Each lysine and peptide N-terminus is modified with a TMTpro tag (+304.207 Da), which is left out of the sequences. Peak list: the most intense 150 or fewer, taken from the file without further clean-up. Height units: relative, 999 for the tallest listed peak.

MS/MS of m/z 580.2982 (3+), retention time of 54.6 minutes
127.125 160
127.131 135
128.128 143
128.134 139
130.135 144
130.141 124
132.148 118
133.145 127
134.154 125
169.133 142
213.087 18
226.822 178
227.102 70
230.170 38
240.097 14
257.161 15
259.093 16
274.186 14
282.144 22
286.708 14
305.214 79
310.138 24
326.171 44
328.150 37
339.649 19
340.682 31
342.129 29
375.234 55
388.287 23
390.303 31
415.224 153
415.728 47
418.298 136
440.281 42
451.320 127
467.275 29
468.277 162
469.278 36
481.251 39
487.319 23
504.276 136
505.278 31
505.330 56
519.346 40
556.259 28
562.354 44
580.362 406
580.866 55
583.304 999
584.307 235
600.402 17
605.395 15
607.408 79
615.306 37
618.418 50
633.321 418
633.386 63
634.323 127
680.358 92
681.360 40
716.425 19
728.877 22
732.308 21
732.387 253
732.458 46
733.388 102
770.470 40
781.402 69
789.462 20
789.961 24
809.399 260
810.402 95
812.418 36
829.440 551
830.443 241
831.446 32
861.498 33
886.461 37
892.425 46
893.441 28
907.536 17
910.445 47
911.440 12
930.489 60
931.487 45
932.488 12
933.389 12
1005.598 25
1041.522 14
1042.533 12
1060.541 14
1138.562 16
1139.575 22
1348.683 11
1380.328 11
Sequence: YDPETPVEETVR
Probability correct: 99%
Modifications: only the fixed ones | Elemental formula: C70[13C]7H120N16[15N]2O27 | Calculated mass: 1737.8746 Da | Bond coverage: 10 of 11 | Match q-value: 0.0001 | Observed mass: 1737.873 Da | Residues whose order the peaks leave open: V11-R12
Explained peaks:
274.186 y2
375.234 y3
504.276 y4
633.321 y5
732.387 y6
829.440 y7
415.224 y7 2+
930.489 y8
468.277 b1
583.304 b2
680.358 b3
809.399 b4
910.445 b5
257.161 y2-NH3
615.306 y5-H2O
812.418 y7-NH3
1041.522 y9-H2O
440.281 a1
781.402 a4
213.087 internal-DP
227.102 internal-PE
259.093 internal-EE
310.138 internal-PET-H2O
326.171 internal-PVE
328.150 internal-PET
342.129 internal-DPE
556.259 internal-PVEET
305.214 tag ion
127.125 reporter ion
127.131 reporter ion
128.128 reporter ion
128.134 reporter ion
130.135 reporter ion
130.141 reporter ion
132.148 reporter ion
133.145 reporter ion
134.154 reporter ion
415.728 y7 2+ iso1
469.278 b1 iso1
505.278 y4 iso1
584.307 b2 iso1
634.323 y5 iso1
681.360 b3 iso1
733.388 y6 iso1
810.402 b4 iso1
830.443 y7 iso1
831.446 y7 iso2
931.487 y8 iso1
932.488 y8 iso2
1042.533 y9-H2O iso1

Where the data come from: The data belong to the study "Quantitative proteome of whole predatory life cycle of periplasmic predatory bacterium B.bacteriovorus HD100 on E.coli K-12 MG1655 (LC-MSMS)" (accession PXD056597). In terms of species, the sample is from Bdellovibrio bacteriovorus HD100. Conditions of this sample: strain: HD100 and K-12 MG1655; material: cell pellet; genotype: wild type; medium: Ca/HEPES buffer. Digestion was done with trypsin. Measured on Orbitrap Fusion Lumos.